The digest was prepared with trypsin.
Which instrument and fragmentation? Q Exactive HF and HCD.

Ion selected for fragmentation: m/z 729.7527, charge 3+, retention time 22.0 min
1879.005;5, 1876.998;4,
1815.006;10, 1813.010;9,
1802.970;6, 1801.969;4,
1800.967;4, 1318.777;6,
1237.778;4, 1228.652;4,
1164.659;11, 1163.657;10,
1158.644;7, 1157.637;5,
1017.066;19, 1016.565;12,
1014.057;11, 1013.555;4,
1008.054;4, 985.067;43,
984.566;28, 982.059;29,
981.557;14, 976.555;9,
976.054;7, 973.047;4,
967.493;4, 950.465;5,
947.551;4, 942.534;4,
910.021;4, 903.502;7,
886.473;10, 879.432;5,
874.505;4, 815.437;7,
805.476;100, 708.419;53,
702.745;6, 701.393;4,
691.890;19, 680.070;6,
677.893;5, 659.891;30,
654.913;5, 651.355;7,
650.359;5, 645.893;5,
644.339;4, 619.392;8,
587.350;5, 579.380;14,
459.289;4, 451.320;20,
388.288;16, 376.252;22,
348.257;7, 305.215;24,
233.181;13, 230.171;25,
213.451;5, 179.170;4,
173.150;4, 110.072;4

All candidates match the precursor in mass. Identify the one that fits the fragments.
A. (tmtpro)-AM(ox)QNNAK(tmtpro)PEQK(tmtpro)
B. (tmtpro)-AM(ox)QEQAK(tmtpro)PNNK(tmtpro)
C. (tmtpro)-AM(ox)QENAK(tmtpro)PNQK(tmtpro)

A

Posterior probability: 99%
Assigned peaks: {"805.476": "y4", "708.419": "y3", "305.215": "tag ion", "376.252": "b1", "451.320": "y1", "691.890": "b7²⁺", "579.380": "y2", "886.473": "b6-CH4SO", "619.392": "y5²⁺", "815.437": "b5-CH4SO", "348.257": "a1", "1318.777": "b7-CH4SO", "879.432": "b5", "587.350": "b3-CH4SO", "654.913": "y6²⁺", "950.465": "b6", "459.289": "b2-CH4SO", "701.393": "b4-CH4SO", "1237.778": "y5"}